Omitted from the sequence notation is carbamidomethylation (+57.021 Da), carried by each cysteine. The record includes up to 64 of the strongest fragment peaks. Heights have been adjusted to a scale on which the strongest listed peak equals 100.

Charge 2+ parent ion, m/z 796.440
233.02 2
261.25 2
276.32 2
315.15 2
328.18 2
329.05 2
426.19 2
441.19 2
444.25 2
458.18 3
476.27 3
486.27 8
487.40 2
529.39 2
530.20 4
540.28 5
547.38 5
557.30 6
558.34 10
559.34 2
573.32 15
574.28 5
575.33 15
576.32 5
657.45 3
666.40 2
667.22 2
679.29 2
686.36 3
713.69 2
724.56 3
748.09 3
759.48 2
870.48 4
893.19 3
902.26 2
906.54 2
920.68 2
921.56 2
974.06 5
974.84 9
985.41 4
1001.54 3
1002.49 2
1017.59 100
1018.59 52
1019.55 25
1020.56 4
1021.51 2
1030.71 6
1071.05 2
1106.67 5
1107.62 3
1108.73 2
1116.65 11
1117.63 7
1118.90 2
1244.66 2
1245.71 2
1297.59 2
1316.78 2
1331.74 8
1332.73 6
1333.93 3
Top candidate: FLSQVPSFISPLKE
Reliability: 0.99
Modified residues: none | Calculated mass: 1590.8657 Da | Backbone bonds with an ion: 8 of 13 | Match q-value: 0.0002 | Protein: U2 small nuclear ribonucleoprotein A' (lea1, Q9USX8) | Location: 7-20 | Protein's organism: Schizosaccharomyces pombe | Order taken from the database: F1-L2, S3-Q4, P6-S7, P11-L12, K13-E14
Identified fragments:
y4 486.27
y5 573.32
y6 686.36
y9 1017.59
y10 1116.65
y12 1331.74
b2 261.25
b4 476.27
b5 575.33
b7 759.48
b8 906.54
b10 1106.67
b12 1316.78
b4-H2O 458.18
b5-H2O 557.30
b5-NH3 558.34
b9-H2O 1001.54
a5 547.38
y4 13C 487.40
b5-NH3 13C 559.34
y5 13C 574.28
b5 13C 576.32
y9 13C 1018.59
b10 13C 1107.62
y10 13C 1117.63
y12 13C 1332.73

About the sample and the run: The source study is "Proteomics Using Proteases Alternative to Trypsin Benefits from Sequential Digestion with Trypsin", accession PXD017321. Material from Schizosaccharomyces pombe OY26 was analysed. Recorded for this sample: strain: oy26; material: whole cell lysate; extract: in-gel digest with GluC. Proteins were subjected to digestion with Glu-C. Spectra from LTQ Orbitrap Elite, fragmentation method CID. MS2 resolution: low (0.5 m/z tolerance).